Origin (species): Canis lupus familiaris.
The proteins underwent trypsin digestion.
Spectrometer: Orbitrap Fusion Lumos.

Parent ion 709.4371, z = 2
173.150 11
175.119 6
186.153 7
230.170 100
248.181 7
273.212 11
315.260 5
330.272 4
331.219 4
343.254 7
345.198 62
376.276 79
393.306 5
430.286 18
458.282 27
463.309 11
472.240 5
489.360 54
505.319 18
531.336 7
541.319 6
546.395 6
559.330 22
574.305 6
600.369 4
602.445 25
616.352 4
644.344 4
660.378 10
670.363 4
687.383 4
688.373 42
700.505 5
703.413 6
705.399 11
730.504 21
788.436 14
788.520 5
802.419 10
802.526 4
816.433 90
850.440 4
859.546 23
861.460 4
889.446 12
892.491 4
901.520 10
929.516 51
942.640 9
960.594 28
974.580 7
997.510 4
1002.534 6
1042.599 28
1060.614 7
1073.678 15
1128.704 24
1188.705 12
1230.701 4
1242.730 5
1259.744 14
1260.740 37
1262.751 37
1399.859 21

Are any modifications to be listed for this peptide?
Reportable modification: yes; a TMT 6/10/11-plex tag on the N-terminus and a TMT 6/10/11-plex tag on K8.

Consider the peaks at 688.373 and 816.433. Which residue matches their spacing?
Taking the difference yields 128.060, in agreement with glutamine (Q), residue mass 128.059.

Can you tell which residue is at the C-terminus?
K = lysine.

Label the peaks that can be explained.
230.170 = intact tag; 345.198 = b1+; 376.276 = y1+; 430.286 = a2+; 458.282 = b2+; 472.240 = int(LTEQ); 489.360 = y2+; 531.336 = a3+; 541.319 = b3-H2O+; 559.330 = b3+; 602.445 = y3+; 660.378 = a4+; 670.363 = b4-H2O+; 688.373 = b4+; 730.504 = y4+; 788.436 = a5+; 816.433 = b5+; 859.546 = y5+; 901.520 = a6+; 929.516 = b6+; 960.594 = y6+; 1042.599 = b7+; 1073.678 = y7+

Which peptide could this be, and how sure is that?
  [TMT6plex]-DLTEQILK[TMT6plex] 0.99